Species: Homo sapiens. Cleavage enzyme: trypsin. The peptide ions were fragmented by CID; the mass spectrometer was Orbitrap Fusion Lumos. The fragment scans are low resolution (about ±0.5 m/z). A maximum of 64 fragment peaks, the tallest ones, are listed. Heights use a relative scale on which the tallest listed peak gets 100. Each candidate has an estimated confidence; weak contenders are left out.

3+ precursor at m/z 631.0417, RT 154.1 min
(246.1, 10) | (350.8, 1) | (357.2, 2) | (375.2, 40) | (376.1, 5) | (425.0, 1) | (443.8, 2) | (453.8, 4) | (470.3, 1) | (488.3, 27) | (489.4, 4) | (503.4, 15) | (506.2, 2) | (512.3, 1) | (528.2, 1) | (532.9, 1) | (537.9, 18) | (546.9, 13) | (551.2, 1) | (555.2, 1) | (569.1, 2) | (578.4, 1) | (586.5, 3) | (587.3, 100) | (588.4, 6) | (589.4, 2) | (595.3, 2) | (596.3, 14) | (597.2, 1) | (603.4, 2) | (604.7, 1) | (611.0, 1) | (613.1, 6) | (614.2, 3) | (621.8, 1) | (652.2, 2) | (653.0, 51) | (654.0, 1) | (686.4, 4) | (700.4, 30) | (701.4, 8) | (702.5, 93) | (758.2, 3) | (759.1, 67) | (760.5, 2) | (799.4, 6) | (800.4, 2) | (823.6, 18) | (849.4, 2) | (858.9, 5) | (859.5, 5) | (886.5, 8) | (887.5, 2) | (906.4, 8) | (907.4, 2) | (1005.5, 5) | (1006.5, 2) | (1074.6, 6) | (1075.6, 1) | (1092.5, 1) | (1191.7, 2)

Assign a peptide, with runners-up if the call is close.
(tmt)-LLTEYGVSVLVLEAR (0.99)

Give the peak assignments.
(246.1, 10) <y2> | (350.8, 1) <n/a> | (357.2, 2) <y3-H2O> | (375.2, 40) <y3> | (376.1, 5) <y3 isotope> | (425.0, 1) <n/a> | (443.8, 2) <n/a> | (453.8, 4) <n/a> | (470.3, 1) <n/a> | (488.3, 27) <y4> | (489.4, 4) <y4 isotope> | (503.4, 15) <b7++> | (506.2, 2) <n/a> | (512.3, 1) <n/a> | (528.2, 1) <n/a> | (532.9, 1) <n/a> | (537.9, 18) <b8-H2O++> | (546.9, 13) <b8++> | (551.2, 1) <n/a> | (555.2, 1) <n/a> | (569.1, 2) <n/a> | (578.4, 1) <n/a> | (586.5, 3) <n/a> | (587.3, 100) <y5> | (588.4, 6) <y5 isotope> | (589.4, 2) <n/a> | (595.3, 2) <n/a> | (596.3, 14) <b9++> | (597.2, 1) <n/a> | (603.4, 2) <n/a> | (604.7, 1) <n/a> | (611.0, 1) <n/a> | (613.1, 6) <n/a> | (614.2, 3) <n/a> | (621.8, 1) <n/a> | (652.2, 2) <n/a> | (653.0, 51) <b10++> | (654.0, 1) <n/a> | (686.4, 4) <b4> | (700.4, 30) <y6> | (701.4, 8) <y6 isotope> | (702.5, 93) <b11++> | (758.2, 3) <n/a> | (759.1, 67) <b12++> | (760.5, 2) <n/a> | (799.4, 6) <y7> | (800.4, 2) <y7 isotope> | (823.6, 18) <b13++> | (849.4, 2) <n/a> | (858.9, 5) <n/a> | (859.5, 5) <b14++> | (886.5, 8) <y8> | (887.5, 2) <y8 isotope> | (906.4, 8) <b6> | (907.4, 2) <b6 isotope> | (1005.5, 5) <b7> | (1006.5, 2) <b7 isotope> | (1074.6, 6) <b8-H2O> | (1075.6, 1) <b8-H2O isotope> | (1092.5, 1) <n/a> | (1191.7, 2) <b9>

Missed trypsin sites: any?
No missed sites.

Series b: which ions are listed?
b4, b6, b7, b8, b9, b10, b11, b12, b13 and b14.